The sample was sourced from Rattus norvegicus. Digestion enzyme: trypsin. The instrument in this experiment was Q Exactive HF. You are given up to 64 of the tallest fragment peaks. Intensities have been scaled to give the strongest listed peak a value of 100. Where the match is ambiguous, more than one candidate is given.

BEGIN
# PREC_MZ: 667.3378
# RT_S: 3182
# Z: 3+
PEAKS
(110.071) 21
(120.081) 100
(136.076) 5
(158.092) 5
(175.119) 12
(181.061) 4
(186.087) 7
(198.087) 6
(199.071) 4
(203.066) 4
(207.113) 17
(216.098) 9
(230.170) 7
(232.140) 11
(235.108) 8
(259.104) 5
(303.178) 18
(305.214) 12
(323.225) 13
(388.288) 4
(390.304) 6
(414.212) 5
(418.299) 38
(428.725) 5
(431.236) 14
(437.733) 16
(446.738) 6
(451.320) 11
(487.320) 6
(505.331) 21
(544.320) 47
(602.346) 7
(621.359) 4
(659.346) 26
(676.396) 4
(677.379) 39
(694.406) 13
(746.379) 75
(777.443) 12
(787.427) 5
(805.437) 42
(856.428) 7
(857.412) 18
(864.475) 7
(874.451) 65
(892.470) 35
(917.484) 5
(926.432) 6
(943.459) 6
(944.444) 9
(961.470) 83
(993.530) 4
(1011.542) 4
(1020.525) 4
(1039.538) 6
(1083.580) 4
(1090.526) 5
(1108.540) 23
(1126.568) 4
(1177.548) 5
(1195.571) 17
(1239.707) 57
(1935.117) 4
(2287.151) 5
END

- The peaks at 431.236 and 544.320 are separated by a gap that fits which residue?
  The spacing comes out at 113.084. That corresponds to leucine or isoleucine (L/I), residue mass 113.084.

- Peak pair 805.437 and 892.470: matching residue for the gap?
  Here the gap is 87.033, a match for serine (S) with its residue mass of 87.032.

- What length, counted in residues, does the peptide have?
  Number of residues: 16.

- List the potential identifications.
  (+304.21)-LSDGQSFSQSDLQAGR
Assignment confidence: 99%

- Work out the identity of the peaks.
  175.119 is y1, 232.140 is y2, 303.178 is y3, 431.236 is y4, 544.320 is y5, 659.346 is y6, 746.379 is y7, 961.470 is y9, 1108.540 is y10, 1195.571 is y11, 418.299 is b1, 505.331 is b2, 677.379 is b4, 805.437 is b5, 892.470 is b6, 1039.538 is b7, 1126.568 is b8, 158.092 is y1-NH3, 414.212 is y4-NH3, 856.428 is y8-H2O, 857.412 is y8-NH3, 943.459 is y9-H2O, 944.444 is y9-NH3, 1090.526 is y10-H2O, 487.320 is b2-H2O, 602.346 is b3-H2O, 787.427 is b5-H2O, 390.304 is a1, 777.443 is a5, 864.475 is a6, 1011.542 is a7, 186.087 is GQ internal, 198.087 is QS-H2O internal, 203.066 is SD internal, 207.113 is SF-CO internal, 216.098 is QS internal, 235.108 is SF internal, 120.081 is Imm-F, 305.214 is intact tag